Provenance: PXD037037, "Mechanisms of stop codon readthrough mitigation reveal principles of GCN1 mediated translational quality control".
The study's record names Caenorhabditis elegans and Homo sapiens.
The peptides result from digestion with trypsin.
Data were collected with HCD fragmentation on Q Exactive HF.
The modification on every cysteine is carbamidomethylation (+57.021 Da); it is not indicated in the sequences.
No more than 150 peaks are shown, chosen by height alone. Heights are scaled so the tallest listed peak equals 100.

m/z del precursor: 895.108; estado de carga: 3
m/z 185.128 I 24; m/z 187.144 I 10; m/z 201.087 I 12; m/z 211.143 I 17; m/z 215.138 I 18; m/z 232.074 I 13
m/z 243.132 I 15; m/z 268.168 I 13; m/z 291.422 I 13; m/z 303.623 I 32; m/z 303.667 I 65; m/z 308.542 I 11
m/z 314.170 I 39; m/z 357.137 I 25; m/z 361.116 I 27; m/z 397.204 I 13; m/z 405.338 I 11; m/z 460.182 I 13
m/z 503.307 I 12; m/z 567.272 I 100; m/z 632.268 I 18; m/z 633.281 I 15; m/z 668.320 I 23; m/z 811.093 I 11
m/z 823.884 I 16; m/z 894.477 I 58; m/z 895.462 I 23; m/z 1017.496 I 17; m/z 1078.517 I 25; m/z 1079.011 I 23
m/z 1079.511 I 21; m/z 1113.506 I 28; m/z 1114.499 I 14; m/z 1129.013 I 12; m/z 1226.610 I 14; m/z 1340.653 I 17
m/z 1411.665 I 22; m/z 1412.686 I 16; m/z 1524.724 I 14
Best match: LAELTPGFSGADIANICN[+0.9840]EAALHAAR, probability 75%
Fragment assignments: {"1113.506": "y10", "1226.610": "y11", "1340.653": "y12", "1411.665": "y13", "1078.517": "y21++", "185.128": "b2", "314.170": "b3", "1079.011": "y21++ 13C", "1079.511": "y21++ 13C2", "1114.499": "y10 13C"}